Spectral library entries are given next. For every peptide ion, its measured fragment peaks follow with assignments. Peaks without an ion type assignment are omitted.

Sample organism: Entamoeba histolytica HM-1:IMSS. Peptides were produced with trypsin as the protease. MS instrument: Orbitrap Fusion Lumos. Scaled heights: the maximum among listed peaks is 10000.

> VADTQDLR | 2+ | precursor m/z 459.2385
pico 101.071 intens. 508 (immonium Q)
pico 112.087 intens. 195 (immonium R-NH3)
pico 143.118 intens. 7495 (a(2)+)
pico 171.113 intens. 4153 (b(2)+)
pico 175.119 intens. 1937 (y(1)+)
pico 187.071 intens. 344 (internal-AD)
pico 189.087 intens. 310 (internal-DT-CO)
pico 199.072 intens. 266 (internal-DT-H2O)
pico 201.123 intens. 602 (internal-DL-CO)
pico 216.099 intens. 189 (internal-QD-CO)
pico 217.082 intens. 404 (internal-DT)
pico 229.119 intens. 313 (internal-DL)
pico 230.113 intens. 240 (internal-TQ)
pico 244.093 intens. 253 (internal-QD)
pico 258.145 intens. 265 (a(3)+)
pico 286.139 intens. 845 (b(3)+)
pico 288.203 intens. 5635 (y(2)+)
pico 307.667 intens. 224 (y(5)-H2O++)
pico 316.672 intens. 263 (y(5)++)
pico 345.139 intens. 272 (internal-DTQ)
pico 365.180 intens. 549 (y(6)-H2O++)
pico 386.202 intens. 217 (y(3)-NH3+)
pico 400.699 intens. 296 (y(7)-H2O++)
pico 403.230 intens. 1099 (y(3)+)
pico 514.262 intens. 420 (y(4)-NH3+)
pico 531.288 intens. 970 (y(4)+)
pico 632.335 intens. 4827 (y(5)+)
pico 729.350 intens. 926 (y(6)-H2O+)
pico 730.339 intens. 591 (y(6)-NH3+)
pico 747.361 intens. 10000 (y(6)+)
pico 800.387 intens. 835 (y(7)-H2O+)
pico 818.399 intens. 8770 (y(7)+)
Chance of being right: 99%

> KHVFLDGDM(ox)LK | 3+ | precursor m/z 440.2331
pico 147.113 intens. 6338 (y(1)+)
pico 249.135 intens. 2230 (b(2)-NH3+)
pico 260.197 intens. 1882 (y(2)+)
pico 266.162 intens. 3264 (b(2)+)
pico 288.083 intens. 1547 (internal-DGD)
pico 320.091 intens. 1500 (internal-GDM(ox))
pico 343.234 intens. 1588 (y(3)-CH4SO+)
pico 347.219 intens. 1521 (b(3)-H2O+)
pico 348.203 intens. 2317 (b(3)-NH3+)
pico 365.230 intens. 4348 (b(3)+)
pico 384.202 intens. 992 (internal-HVF)
pico 407.232 intens. 2446 (y(3)+)
pico 435.118 intens. 1426 (internal-DGDM(ox))
pico 484.303 intens. 1054 (a(4)+)
pico 494.286 intens. 1473 (b(4)-H2O+)
pico 495.268 intens. 1268 (b(4)-NH3+)
pico 512.298 intens. 5898 (b(4)+)
pico 515.282 intens. 4248 (y(5)-CH4SO+)
pico 522.259 intens. 1334 (y(4)+)
pico 579.280 intens. 7095 (y(5)+)
pico 630.309 intens. 10000 (y(6)-CH4SO+)
pico 676.298 intens. 1775 (y(6)-H2O+)
pico 694.307 intens. 9336 (y(6)+)
pico 743.390 intens. 1461 (y(7)-CH4SO+)
pico 807.389 intens. 1932 (y(7)+)
Chance of being right: 99%

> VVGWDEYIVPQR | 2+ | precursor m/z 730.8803
pico 159.092 intens. 4118 (immonium W)
pico 171.149 intens. 7647 (a(2)+)
pico 175.119 intens. 2249 (y(1)+)
pico 199.144 intens. 2887 (b(2)+)
pico 216.113 intens. 1949 (internal-GW-CO)
pico 226.119 intens. 440 (internal-PQ)
pico 244.108 intens. 2019 (internal-GW)
pico 245.077 intens. 498 (internal-DE)
pico 256.166 intens. 1305 (b(3)+)
pico 359.135 intens. 818 (internal-GWD)
pico 383.204 intens. 1354 (y(3)-NH3+)
pico 400.230 intens. 8497 (y(3)+)
pico 408.141 intens. 509 (internal-DEY)
pico 458.205 intens. 510 (internal-VGWD)
pico 499.299 intens. 3754 (y(4)+)
pico 521.221 intens. 554 (internal-DEYI)
pico 557.272 intens. 516 (b(5)+)
pico 612.383 intens. 3263 (y(5)+)
pico 775.445 intens. 3893 (y(6)+)
pico 904.488 intens. 3639 (y(7)+)
pico 1019.515 intens. 8040 (y(8)+)
pico 1061.540 intens. 4012 (b(9)+)
pico 1205.595 intens. 1086 (y(9)+)
pico 1262.618 intens. 10000 (y(10)+)
pico 1361.683 intens. 454 (y(11)+)
Chance of being right: 99%

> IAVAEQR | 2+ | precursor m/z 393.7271
pico 84.044 intens. 834 (immonium E-H2O)
pico 86.096 intens. 10000 (immonium L/I)
pico 101.071 intens. 875 (immonium Q)
pico 102.055 intens. 616 (immonium E)
pico 157.134 intens. 1311 (a(2)+)
pico 175.119 intens. 1150 (y(1)+)
pico 185.128 intens. 936 (b(2)+)
pico 303.178 intens. 450 (y(2)+)
pico 503.257 intens. 1216 (y(4)+)
pico 602.327 intens. 1802 (y(5)+)
pico 673.361 intens. 1722 (y(6)+)
Chance of being right: 95%

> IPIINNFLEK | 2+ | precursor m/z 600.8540
pico 129.102 intens. 1952 (y(1)-H2O+)
pico 130.086 intens. 926 (y(1)-NH3+)
pico 147.113 intens. 1765 (y(1)+)
pico 183.149 intens. 9121 (a(2)+)
pico 199.180 intens. 664 (internal-II-CO)
pico 211.144 intens. 6572 (b(2)+)
pico 227.175 intens. 236 (internal-II)
pico 228.134 intens. 286 (internal-IN)
pico 229.093 intens. 344 (internal-NN)
pico 258.145 intens. 1001 (y(2)-H2O+)
pico 276.155 intens. 941 (y(2)+)
pico 324.228 intens. 1353 (b(3)+)
pico 342.178 intens. 280 (internal-INN)
pico 376.162 intens. 868 (internal-NNF)
pico 389.239 intens. 753 (y(3)+)
pico 438.270 intens. 314 (internal-PIIN)
pico 489.245 intens. 958 (internal-INNF)
pico 535.799 intens. 321 (y(9)-NH3++)
pico 536.306 intens. 586 (y(4)+)
pico 544.311 intens. 7261 (y(9)++)
pico 552.313 intens. 352 (internal-PIINN)
pico 650.350 intens. 950 (y(5)+)
pico 665.399 intens. 222 (b(6)+)
pico 699.382 intens. 658 (internal-PIINNF)
pico 747.365 intens. 330 (y(6)-NH3+)
pico 764.393 intens. 4219 (y(6)+)
pico 795.439 intens. 239 (b(7)-NH3+)
pico 812.466 intens. 498 (b(7)+)
pico 860.449 intens. 504 (y(7)-NH3+)
pico 877.476 intens. 10000 (y(7)+)
pico 990.561 intens. 4822 (y(8)+)
pico 1070.587 intens. 221 (y(9)-NH3+)
pico 1087.613 intens. 2729 (y(9)+)
Chance of being right: 99%

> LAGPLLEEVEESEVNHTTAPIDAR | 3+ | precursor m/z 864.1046
pico 183.149 intens. 2183 (internal-PL-CO)
pico 185.128 intens. 1392 (b(2)+)
pico 211.144 intens. 1730 (internal-PL)
pico 226.119 intens. 948 (internal-AGP)
pico 242.150 intens. 765 (b(3)+)
pico 243.134 intens. 518 (internal-LE)
pico 246.156 intens. 10000 (y(2)+)
pico 259.092 intens. 706 (internal-EE)
pico 268.165 intens. 3135 (internal-GPL)
pico 311.208 intens. 1442 (a(4)+)
pico 324.228 intens. 723 (internal-PLL)
pico 339.203 intens. 1583 (b(4)+)
pico 358.161 intens. 472 (internal-EEV)
pico 361.183 intens. 490 (y(3)+)
pico 372.176 intens. 565 (internal-LEE)
pico 381.250 intens. 733 (internal-GPLL)
pico 424.292 intens. 1857 (a(5)+)
pico 452.287 intens. 1917 (b(5)+)
pico 453.272 intens. 396 (internal-PLLE)
pico 491.261 intens. 449 (y(9)++)
pico 537.376 intens. 898 (a(6)+)
pico 565.371 intens. 776 (b(6)+)
pico 571.320 intens. 3750 (y(5)+)
pico 582.317 intens. 434 (internal-PLLEE)
pico 642.357 intens. 1627 (y(6)+)
pico 705.851 intens. 1030 (y(13)++)
pico 743.404 intens. 2605 (y(7)+)
pico 761.866 intens. 376 (y(14)-NH3++)
pico 770.373 intens. 820 (y(14)++)
pico 783.723 intens. 856 (y(21)+++)
pico 825.887 intens. 485 (y(15)-H2O++)
pico 826.384 intens. 634 (y(15)-NH3++)
pico 834.894 intens. 2610 (y(15)++)
pico 844.451 intens. 3196 (y(8)+)
pico 875.922 intens. 477 (y(16)-NH3++)
pico 884.428 intens. 2136 (y(16)++)
pico 939.945 intens. 852 (y(17)-H2O++)
pico 940.446 intens. 1221 (y(17)-H2O++ M+1)
pico 948.949 intens. 2959 (y(17)++)
pico 981.510 intens. 1792 (y(9)+)
pico 1004.466 intens. 1516 (y(18)-H2O++)
pico 1013.471 intens. 5991 (y(18)++)
pico 1061.007 intens. 539 (y(19)-H2O++)
pico 1061.506 intens. 1045 (y(19)-NH3++)
pico 1070.013 intens. 3276 (y(19)++)
pico 1095.552 intens. 2417 (y(10)+)
pico 1126.556 intens. 841 (y(20)++)
pico 1194.623 intens. 1083 (y(11)+)
pico 1203.588 intens. 612 (y(22)++)
pico 1323.665 intens. 546 (y(12)+)
pico 1410.696 intens. 1060 (y(13)+)
pico 1522.708 intens. 381 (y(14)-NH3+)
pico 1539.743 intens. 585 (y(14)+)
pico 1668.781 intens. 709 (y(15)+)
Chance of being right: 99%